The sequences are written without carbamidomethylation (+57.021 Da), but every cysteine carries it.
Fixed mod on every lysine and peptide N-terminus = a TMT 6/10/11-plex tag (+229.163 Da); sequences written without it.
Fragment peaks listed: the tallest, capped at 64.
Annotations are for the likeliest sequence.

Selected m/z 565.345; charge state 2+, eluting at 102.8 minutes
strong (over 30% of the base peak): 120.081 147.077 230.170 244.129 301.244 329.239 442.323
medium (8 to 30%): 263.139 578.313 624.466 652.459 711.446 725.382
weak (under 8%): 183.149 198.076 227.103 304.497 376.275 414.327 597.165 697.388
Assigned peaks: 147.077 -> y1, 244.129 -> y2, 329.239 -> b1, 442.323 -> b2, 652.459 -> b4, 227.103 -> y2-NH3, 301.244 -> a1, 414.327 -> a2, 624.466 -> a4, 120.081 -> Imm-F, 230.170 -> tag ion
Proposed peptides:
* VIPLFSPQ	very strong
Explained intensity: 87%
Bond coverage: 5 of 7
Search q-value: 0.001
Organism: Mus musculus
Residues whose order the peaks leave open: P3-L4, F5-S6

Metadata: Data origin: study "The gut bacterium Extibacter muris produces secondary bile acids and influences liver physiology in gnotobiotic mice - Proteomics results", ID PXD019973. Organism of origin: Mus musculus. Recorded for this sample: material: liver. Digestion was done with trypsin. Analysis was carried out on Q Exactive HF.